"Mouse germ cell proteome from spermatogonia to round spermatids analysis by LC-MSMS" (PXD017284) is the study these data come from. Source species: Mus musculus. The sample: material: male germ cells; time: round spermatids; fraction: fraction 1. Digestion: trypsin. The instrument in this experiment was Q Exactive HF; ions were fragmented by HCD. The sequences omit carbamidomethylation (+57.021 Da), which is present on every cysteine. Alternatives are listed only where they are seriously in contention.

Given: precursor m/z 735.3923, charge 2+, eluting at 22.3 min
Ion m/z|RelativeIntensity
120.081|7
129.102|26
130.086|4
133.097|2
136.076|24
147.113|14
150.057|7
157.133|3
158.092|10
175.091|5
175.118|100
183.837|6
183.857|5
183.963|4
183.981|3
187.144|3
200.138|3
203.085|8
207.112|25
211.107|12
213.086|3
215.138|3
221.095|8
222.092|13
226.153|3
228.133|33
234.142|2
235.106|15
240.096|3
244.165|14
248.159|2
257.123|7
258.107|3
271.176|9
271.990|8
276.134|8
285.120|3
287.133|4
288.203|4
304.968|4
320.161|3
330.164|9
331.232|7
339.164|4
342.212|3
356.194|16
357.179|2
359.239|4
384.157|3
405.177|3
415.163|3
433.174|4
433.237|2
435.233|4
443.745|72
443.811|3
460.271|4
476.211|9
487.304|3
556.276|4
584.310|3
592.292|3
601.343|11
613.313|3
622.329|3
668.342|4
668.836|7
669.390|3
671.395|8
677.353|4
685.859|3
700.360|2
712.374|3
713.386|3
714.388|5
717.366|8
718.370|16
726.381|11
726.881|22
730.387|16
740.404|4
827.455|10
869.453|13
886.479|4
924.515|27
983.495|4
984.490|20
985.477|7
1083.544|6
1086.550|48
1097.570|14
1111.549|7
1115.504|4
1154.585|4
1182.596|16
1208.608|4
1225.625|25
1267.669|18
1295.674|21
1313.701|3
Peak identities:
175.118	y1 +R
288.203	y2 +L
359.239	y3 +A
487.304	y4 +Q
601.343	y5 +N
730.387	y6 +E
886.479	y7 +R
443.745	y7²⁺
685.859	y11²⁺
228.133	b2 +VQ
356.194	b3 +Q
584.310	b5 +LD
740.404	b6 +R
869.453	b7 +E
435.233	b7²⁺
983.495	b8 +N
1111.549	b9 +Q
556.276	b9²⁺
1182.596	b10 +A
1295.674	b11 +L
158.092	y1-NH3
271.176	y2-NH3
342.212	y3-NH3
712.374	y6-H2O
357.179	y6-NH3²⁺
984.490	y8-NH3
1097.570	y9-NH3
1225.625	y10-NH3
613.313	y10-NH3²⁺
677.353	y11-NH3²⁺
211.107	b2-NH3
339.164	b3-NH3
200.138	a2
1154.585	a10
1267.669	a11
726.381	p-H2O²⁺
726.881	p-NH3²⁺
257.123	int QQ
Best hit: VQQLDRENQALR (confident)
Modifications: none
Theoretical neutral mass: 1468.7746 Da
Precursor mass error: -3.1 ppm
Matched intensity: 52%
From protein: FYVE and coiled-coil domain-containing protein 1 (Fyco1, Q8VDC1)
Position in protein: 253-264
Observed mass: 1468.770 Da
Residues the ladder does not order: L4-D5